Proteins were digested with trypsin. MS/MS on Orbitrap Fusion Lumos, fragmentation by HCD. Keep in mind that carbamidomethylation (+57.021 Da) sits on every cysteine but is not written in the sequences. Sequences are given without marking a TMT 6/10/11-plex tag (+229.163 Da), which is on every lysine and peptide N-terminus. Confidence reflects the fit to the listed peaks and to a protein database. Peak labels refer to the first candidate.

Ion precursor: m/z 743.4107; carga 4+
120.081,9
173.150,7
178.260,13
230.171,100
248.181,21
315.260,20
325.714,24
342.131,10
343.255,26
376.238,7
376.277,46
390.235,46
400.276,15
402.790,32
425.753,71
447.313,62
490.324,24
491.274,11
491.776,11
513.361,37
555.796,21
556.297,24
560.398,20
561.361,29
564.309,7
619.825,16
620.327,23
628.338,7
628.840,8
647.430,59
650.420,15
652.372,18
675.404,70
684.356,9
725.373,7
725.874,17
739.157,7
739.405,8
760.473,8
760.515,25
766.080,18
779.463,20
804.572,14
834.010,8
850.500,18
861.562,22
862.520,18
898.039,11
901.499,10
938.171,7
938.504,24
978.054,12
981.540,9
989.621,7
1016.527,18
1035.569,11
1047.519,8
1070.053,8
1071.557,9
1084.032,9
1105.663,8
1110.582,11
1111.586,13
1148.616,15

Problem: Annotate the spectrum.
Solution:
y1 +K: 376.28
y3 +AK: 804.57
y3++: 402.79
y6 +GEN[Deamidated]: 1105.66
y8++ +GK: 760.47
y9++ +F: 834.01
y10++ +G: 862.52
y11++ +A: 898.04
y12++ +C: 978.05
y12+++: 652.37
y13++ +D: 1035.57
y15++ +PE: 1148.62
y15+++: 766.08
b1 +I: 343.26
b2 +F: 490.32
b3 +A: 561.36
b4 +N: 675.40
b6 +PE: 901.50
b7 +D: 1016.53
b16++: 1084.03
a1: 315.26
precursor-NH3++++: 739.16
PED internal: 342.13
imm F: 120.08
whole tag: 230.17
precursor-NH3++++ iso1: 739.41

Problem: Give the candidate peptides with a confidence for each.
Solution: IFANPEDCAGFGKGEN[Deamidated]AKK
How sure: 0.98